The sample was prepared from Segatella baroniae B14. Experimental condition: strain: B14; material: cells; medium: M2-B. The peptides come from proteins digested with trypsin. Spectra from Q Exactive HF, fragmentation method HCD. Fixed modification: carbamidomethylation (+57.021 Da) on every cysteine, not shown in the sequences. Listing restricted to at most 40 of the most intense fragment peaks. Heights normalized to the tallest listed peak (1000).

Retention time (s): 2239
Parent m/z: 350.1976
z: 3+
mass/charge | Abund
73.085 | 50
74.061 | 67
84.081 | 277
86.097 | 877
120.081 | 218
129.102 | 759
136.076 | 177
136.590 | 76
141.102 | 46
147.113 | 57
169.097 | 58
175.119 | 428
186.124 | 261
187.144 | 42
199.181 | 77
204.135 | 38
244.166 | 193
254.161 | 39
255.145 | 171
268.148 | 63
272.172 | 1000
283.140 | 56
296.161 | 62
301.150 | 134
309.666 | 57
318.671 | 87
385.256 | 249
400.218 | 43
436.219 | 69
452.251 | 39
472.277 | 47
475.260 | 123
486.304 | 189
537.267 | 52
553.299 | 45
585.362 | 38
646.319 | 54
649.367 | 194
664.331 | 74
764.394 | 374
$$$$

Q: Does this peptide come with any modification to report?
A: No reportable modification.

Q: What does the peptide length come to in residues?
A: Number of residues: 9.

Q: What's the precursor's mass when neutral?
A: The calculation (m/z − 1.00728) × 3 returns 1047.571 Da.

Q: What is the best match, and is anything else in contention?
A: VGKDYTLPR [almost certain]

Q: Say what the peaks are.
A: 272.172 (y2); 86.097 (L/I immonium); 129.102 (a2); 175.119 (y1); 764.394 (y6); 84.081 (K-NH3 immonium); 186.124 (GK internal); 385.256 (y3); 649.367 (y5); 486.304 (y4); 136.076 (Y immonium); 255.145 (y2-NH3); 301.150 (GKD internal); 475.260 (y8 2+); 136.590 (y2 2+); 664.331 (b6); 74.061 (T immonium); 646.319 (b6-H2O); 400.218 (b4); 254.161 (y2-H2O)

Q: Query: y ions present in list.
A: y1, y2, y3, y4, y5, y6 and y8.

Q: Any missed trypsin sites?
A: 1 skipped, after K3.

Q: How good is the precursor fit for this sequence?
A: Calculation gives m/z 350.1977, hence an error of -0.3 ppm.

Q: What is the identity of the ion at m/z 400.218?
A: For m/z 400.218, the assignment is b4: the first 4 residues (VGKD), charge 1+.